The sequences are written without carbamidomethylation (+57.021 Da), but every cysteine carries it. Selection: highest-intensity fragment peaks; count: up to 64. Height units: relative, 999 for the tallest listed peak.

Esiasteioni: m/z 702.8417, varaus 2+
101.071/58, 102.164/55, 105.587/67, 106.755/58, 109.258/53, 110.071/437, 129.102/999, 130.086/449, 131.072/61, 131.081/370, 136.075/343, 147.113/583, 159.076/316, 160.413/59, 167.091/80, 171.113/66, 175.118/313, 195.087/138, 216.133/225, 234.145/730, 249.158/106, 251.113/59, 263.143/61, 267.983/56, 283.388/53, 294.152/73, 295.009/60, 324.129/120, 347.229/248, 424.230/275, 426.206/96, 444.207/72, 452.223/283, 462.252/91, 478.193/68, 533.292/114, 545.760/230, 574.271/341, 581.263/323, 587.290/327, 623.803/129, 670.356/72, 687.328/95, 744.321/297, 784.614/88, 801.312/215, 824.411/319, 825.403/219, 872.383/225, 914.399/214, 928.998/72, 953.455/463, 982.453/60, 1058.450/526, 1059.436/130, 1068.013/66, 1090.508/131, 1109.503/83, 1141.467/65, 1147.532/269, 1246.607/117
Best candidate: SAVGHEYQADLSK, near certain, 99%
PTMs: none
Elemental formula: C60H93N17O22
Monoisotopic mass: 1403.6681 Da
Precursor error: +0.5 ppm
Matched intensity: 76%
Protein: CTTN (MEDL_12100, A0A8S3QNT9)
Peak identities: 147.113 [y1+ +K]; 234.145 [y2+ +S]; 347.229 [y3+ +L]; 462.252 [y4+ +D]; 533.292 [y5+ +A]; 824.411 [y7+ +YQ]; 953.455 [y8+ +E]; 1090.508 [y9+ +H]; 545.760 [y9++]; 1147.532 [y10+ +G]; 574.271 [y10++]; 1246.607 [y11+ +V]; 623.803 [y11++]; 159.076 [b2+ +SA]; 452.223 [b5+ +VGH]; 581.263 [b6+ +E]; 744.321 [b7+ +Y]; 872.383 [b8+ +Q]; 1058.450 [b10+ +AD]; 129.102 [y1-H2O+]; 130.086 [y1-NH3+]; 216.133 [y2-H2O+]; 131.081 [a2+]; 424.230 [a5+]; 167.091 [int(GH-CO)]; 171.113 [int(AV)]; 195.087 [int(GH)]; 324.129 [int(GHE)]; 478.193 [int(YQAD)]; 101.071 [immonium Q]; 110.071 [immonium H]; 136.075 [immonium Y]

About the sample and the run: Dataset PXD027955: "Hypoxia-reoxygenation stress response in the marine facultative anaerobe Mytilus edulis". The biological source of the sample is Mytilus edulis. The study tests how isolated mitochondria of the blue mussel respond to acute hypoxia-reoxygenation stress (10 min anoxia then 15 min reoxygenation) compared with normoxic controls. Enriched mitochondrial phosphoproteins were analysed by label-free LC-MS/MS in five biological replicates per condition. Conditions of this sample: material: digestive gland mitochondria; extract: phosphoprotein enrichment; treatment: hypoxia-reoxygenation (10 min anoxia, 15 min reoxygenation). The proteins had been digested by trypsin. The instrument in this experiment was Q Exactive.